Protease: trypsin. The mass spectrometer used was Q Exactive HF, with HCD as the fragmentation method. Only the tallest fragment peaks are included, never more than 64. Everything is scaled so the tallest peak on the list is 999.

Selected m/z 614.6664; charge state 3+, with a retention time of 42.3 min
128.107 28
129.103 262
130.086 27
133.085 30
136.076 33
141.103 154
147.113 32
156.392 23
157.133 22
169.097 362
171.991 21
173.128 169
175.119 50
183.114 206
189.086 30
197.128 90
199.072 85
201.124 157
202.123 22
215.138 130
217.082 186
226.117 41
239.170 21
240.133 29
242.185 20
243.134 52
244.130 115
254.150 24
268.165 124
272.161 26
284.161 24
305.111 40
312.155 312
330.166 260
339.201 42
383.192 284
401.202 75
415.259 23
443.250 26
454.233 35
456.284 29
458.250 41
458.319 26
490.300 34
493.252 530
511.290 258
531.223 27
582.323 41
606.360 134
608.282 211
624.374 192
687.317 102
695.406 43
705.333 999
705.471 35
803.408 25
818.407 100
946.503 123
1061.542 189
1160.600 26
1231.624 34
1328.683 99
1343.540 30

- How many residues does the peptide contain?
  Number of residues: 17.

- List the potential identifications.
  LSEIAPAVDKIPN(deam)GFNR
Reliability: 0.99
Other candidates: none

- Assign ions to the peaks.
  175.12 -> y1 | 493.25 -> y4 | 608.28 -> y5 | 705.33 -> y6 | 818.41 -> y7 | 946.50 -> y8 | 1061.54 -> y9 | 1160.60 -> y10 | 1231.62 -> y11 | 1328.68 -> y12 | 201.12 -> b2 | 330.17 -> b3 | 443.25 -> b4 | 401.20 -> y7-NH3^2 | 183.11 -> b2-H2O | 312.16 -> b3-H2O | 173.13 -> a2 | 141.10 -> int. AP-CO | 169.10 -> int. AP | 189.09 -> int. SE-CO | 199.07 -> int. SE-H2O | 215.14 -> int. EI-CO | 217.08 -> int. SE | 240.13 -> int. APA | 242.19 -> int. KI | 243.13 -> int. EI | 244.13 -> int. DK | 268.17 -> int. PAV | 339.20 -> int. APAV | 383.19 -> int. PAVD | 456.28 -> int. VDKI | 511.29 -> int. PAVDK | 531.22 -> int. PN(deam)GFN | 624.37 -> int. PAVDKI

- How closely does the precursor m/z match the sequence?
  Error in ppm: +4.9 (calculated m/z 614.6634).

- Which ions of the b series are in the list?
  b2, b3 and b4.

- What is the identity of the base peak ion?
  It is y6 at m/z 705.333: the last 6 residues (PNGFNR), charge 1+.